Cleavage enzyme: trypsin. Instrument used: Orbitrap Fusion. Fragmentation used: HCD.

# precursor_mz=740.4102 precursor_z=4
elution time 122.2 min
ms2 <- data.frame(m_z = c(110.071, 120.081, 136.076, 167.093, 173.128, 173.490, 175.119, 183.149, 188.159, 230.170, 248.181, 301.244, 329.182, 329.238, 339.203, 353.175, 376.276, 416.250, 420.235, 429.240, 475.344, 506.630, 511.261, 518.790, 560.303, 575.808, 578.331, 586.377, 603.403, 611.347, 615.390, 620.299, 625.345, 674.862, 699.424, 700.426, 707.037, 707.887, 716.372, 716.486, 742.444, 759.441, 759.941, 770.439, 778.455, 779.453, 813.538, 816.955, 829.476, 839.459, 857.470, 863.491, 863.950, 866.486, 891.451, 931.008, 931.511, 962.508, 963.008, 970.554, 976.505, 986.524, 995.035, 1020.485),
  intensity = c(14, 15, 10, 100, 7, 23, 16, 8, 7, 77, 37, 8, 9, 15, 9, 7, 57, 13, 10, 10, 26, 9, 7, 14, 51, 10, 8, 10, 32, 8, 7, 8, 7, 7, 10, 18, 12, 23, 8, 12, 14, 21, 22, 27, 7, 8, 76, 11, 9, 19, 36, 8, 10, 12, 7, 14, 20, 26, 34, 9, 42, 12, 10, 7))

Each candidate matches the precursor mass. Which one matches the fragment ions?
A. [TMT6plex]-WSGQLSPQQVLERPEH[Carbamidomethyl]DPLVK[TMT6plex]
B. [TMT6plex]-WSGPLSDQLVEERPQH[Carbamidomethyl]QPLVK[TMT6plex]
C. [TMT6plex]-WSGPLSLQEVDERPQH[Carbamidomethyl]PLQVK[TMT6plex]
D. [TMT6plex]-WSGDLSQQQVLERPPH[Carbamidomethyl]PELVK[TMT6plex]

Select C ([TMT6plex]-WSGPLSLQEVDERPQH[Carbamidomethyl]PLQVK[TMT6plex]).

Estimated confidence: 0.90
Interpreted peaks:
  110.071 immonium H
  230.170 cleaved tag
  329.182 SLQ internal
  339.203 PLQ internal
  376.276 y(1)
  416.250 b(1)
  475.344 y(2)
  506.630 y(10)^3
  511.261 ERPQ internal
  560.303 b(3)
  586.377 y(3)-NH3
  603.403 y(3)
  716.486 y(4)
  742.444 a(5)
  759.441 y(10)^2
  759.941 y(10)^2 13C
  770.439 b(5)
  813.538 y(5)
  816.955 y(11)^2
  829.476 a(6)
  839.459 b(6)-H2O
  857.470 b(6)
  863.950 b(13)^2
  866.486 y(12)^2
  931.008 y(13)^2
  931.511 y(13)^2 13C
  970.554 b(7)
  976.505 b(15)^2
  986.524 y(14)-NH3^2
  995.035 y(14)^2